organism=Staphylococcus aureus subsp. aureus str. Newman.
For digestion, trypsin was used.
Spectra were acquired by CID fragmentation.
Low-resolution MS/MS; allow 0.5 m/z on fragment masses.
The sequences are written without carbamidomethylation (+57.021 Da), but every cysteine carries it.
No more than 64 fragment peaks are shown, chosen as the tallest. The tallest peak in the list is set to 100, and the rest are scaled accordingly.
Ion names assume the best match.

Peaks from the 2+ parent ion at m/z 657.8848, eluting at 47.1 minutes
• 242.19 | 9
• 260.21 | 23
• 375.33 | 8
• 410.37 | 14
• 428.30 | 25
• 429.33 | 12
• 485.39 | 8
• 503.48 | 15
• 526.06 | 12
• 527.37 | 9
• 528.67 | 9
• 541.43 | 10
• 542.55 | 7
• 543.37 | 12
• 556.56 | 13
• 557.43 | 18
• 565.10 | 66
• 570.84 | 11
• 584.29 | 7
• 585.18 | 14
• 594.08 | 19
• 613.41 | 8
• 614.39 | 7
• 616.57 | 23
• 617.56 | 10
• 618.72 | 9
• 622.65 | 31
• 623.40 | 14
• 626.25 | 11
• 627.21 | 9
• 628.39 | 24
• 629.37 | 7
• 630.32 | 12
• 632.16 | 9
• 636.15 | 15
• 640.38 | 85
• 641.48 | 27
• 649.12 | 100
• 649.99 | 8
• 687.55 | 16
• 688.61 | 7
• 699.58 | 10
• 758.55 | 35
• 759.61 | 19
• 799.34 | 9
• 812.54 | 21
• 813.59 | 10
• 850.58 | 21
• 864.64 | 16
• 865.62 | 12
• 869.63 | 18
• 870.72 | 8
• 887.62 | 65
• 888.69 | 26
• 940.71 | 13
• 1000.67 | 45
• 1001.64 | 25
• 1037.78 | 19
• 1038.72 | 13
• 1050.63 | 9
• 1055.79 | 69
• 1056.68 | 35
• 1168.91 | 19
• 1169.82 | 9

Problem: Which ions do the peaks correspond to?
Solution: y2 (260.21), y3 (375.33), y4 (503.48), y5 (616.57), y6 (687.55), y7 (758.55), y8 (887.62), y9 (1000.67), y10^2 (565.10), b4 (428.30), b5 (557.43), b6 (628.39), b7 (699.58), b8 (812.54), b9 (940.71), b10 (1055.79), y2-H2O (242.19), y4-H2O (485.39), y8-H2O (869.63), b4-H2O (410.37), prec-H2O^2 (649.12), y5 M+1 (617.56), y6 M+1 (688.61), y7 M+1 (759.61), b8 M+1 (813.59), y8-H2O M+1 (870.72), y8 M+1 (888.69), y9 M+1 (1001.64), b10 M+1 (1056.68)

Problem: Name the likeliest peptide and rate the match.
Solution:
1) GEKLEAAIKDLK (confident)

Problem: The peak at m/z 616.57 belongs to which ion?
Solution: m/z 616.57 is labelled y5, which refers to the last 5 residues (IKDLK), charge 1+.